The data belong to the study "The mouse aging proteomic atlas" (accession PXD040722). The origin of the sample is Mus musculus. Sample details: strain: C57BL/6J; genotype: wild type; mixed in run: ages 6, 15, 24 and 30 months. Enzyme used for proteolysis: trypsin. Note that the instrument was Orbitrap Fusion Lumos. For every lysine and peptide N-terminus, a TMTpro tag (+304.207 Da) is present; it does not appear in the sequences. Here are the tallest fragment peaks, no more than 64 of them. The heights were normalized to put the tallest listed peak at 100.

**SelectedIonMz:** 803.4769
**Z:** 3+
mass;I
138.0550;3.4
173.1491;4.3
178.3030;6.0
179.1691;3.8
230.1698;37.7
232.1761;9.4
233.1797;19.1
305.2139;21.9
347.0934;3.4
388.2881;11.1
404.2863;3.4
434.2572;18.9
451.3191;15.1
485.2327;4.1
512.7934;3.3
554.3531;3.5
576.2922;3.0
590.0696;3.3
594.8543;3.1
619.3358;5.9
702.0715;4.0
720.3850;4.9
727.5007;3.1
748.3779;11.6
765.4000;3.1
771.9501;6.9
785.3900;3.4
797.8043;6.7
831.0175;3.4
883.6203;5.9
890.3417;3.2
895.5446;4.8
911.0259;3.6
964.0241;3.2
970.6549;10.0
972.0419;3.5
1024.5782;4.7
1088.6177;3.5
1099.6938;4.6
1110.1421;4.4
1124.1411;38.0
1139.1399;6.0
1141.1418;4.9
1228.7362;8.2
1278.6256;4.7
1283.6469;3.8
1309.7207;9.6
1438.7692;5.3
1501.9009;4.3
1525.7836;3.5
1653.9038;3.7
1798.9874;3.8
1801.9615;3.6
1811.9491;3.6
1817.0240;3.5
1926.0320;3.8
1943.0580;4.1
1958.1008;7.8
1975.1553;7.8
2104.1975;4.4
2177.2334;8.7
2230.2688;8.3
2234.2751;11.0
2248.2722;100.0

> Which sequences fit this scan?
EGQEKEESKK
Confidence in the match: high
Could also be: n/a

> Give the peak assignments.
305.2139 cleaved tag, 434.2572 b1, 451.3191 y1, 619.3358 b3, 720.3850 a4, 748.3779 b4, 797.8043 precursor-NH3+++, 831.0175 y6++, 883.6203 y2, 895.5446 y7++, 970.6549 y3, 1099.6938 y4, 1228.7362 y5, 1309.7207 b6, 1438.7692 b7, 1525.7836 b8, 1958.1008 b9, 1975.1553 y9

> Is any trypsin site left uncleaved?
2, namely after K5 and K9.

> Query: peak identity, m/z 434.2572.
The signal at m/z 434.2572 is annotated b1: the first residue (E), charge 1+.